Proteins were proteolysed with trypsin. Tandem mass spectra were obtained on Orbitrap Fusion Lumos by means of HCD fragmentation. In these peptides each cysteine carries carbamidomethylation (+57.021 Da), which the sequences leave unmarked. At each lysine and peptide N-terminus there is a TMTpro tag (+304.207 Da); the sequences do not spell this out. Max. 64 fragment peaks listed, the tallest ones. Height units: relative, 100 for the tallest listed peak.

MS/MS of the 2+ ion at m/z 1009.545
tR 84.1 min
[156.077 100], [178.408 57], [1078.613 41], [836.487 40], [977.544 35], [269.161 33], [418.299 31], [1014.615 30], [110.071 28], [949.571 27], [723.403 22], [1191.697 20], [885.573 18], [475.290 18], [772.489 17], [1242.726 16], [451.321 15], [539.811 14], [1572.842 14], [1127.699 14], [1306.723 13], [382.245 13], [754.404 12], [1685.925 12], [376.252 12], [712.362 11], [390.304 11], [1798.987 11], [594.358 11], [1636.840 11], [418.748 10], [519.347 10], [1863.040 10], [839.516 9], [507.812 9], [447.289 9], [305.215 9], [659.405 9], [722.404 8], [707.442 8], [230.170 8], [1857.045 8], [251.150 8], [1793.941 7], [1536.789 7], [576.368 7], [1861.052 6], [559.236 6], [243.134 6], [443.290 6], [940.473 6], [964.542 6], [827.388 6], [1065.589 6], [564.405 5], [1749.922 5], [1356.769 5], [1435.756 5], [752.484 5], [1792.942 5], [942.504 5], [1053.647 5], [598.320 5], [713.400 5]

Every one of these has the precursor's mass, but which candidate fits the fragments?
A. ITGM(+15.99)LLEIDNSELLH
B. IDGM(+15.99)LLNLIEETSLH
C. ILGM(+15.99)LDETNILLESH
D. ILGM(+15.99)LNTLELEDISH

Selected: A, ITGM(+15.99)LLEIDNSELLH.

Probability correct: 99%
What each peak is:
y1 +H 156.08
y2 +L 269.16
y3 +L 382.25
y5 +SE 598.32
y6 +N 712.36
y7 +D 827.39
y8 +I 940.47
b1 +I 418.30
b2 +T 519.35
b3 +G 576.37
b4 +M(+15.99) 723.40
b5 +L 836.49
b6 +L 949.57
b7 +E 1078.61
b8 +I 1191.70
b9 +D 1306.72
b12 +NSE 1636.84
b13 +L 1749.92
y2-H2O 251.15
y14-CH4SO 1536.79
b4-CH4SO 659.41
b5-CH4SO 772.49
b6-CH4SO 885.57
b7-CH4SO 1014.62
b8-CH4SO 1127.70
b9-CH4SO 1242.73
b10-CH4SO 1356.77
b12-CH4SO 1572.84
b13-CH4SO 1685.93
a1 390.30
precursor-CH4SO^2 977.54
LE internal 243.13
Imm-H 110.07
tag ion 305.22